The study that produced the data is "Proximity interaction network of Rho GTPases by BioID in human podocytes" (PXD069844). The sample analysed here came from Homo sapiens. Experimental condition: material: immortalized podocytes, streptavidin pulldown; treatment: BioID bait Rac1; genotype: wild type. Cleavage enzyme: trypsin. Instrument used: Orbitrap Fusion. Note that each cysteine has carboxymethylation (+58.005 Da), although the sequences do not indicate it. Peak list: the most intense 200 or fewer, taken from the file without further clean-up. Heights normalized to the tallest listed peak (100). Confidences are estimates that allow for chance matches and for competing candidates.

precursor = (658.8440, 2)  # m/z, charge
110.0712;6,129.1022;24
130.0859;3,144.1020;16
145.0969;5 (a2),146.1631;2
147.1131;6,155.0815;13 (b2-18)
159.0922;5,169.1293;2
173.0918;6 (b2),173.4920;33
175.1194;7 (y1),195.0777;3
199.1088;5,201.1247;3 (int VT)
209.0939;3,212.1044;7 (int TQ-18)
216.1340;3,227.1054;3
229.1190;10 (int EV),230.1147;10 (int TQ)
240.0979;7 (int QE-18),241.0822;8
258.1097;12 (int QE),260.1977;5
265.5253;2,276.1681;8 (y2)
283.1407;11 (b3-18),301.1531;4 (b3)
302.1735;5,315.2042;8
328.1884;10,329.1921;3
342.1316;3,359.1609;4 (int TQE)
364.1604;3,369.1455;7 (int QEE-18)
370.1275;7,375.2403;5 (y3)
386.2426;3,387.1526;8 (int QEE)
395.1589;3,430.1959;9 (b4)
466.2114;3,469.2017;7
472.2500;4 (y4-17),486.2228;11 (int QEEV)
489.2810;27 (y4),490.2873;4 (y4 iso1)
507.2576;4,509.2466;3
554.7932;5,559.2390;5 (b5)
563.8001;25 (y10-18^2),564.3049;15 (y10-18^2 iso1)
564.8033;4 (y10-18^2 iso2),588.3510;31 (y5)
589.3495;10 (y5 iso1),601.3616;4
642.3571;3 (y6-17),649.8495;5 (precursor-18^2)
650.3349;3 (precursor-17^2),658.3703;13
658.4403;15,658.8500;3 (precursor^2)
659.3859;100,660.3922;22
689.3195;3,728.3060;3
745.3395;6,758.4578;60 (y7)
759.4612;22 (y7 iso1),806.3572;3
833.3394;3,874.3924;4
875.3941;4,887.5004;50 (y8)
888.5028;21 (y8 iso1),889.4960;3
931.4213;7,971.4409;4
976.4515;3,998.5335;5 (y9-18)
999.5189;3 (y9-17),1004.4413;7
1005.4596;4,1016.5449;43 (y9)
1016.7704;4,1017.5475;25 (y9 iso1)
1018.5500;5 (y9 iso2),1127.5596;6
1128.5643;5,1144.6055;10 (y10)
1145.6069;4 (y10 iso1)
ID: ATQEEVAVNVTR - 99%
PTMs: none | Monoisotopic mass: 1315.6732 Da | Matched intensity: 56% | Bonds covered: 9 of 11 | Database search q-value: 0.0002 | Neutral mass: 1315.673 Da | Order not fixed by the main ion series: A1-T2, V6-A7